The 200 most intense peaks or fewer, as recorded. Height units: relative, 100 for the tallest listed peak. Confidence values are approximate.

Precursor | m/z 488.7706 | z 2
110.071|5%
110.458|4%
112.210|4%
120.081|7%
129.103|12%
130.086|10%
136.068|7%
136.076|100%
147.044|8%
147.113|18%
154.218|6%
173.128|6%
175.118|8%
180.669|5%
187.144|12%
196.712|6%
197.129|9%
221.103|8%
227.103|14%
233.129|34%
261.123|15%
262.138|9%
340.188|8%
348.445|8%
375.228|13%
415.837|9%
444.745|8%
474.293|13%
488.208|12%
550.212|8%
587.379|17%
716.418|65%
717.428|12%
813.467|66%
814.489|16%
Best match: YPELVLDK
ID confidence: 99%
Alternative assignments: none found
PTMs: none | Formula: C46H73N9O14 | Calculated monoisotopic mass: 975.5277 Da | Error: -1.1 ppm | Measured neutral mass: 975.527 Da | Order not fixed by the main ion series: none
Peak assignments:
y1: 147.113
y2: 262.138
y3: 375.228
y4: 474.293
y5: 587.379
y6: 716.418
y7: 813.467
b2: 261.123
y1-H2O: 129.103
y1-NH3: 130.086
a2: 233.129
int. PE: 227.103
int. PEL: 340.188
Imm-Y: 136.076

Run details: Species of origin: Homo sapiens. Proteolysis was carried out with trypsin. The method of fragmentation was HCD.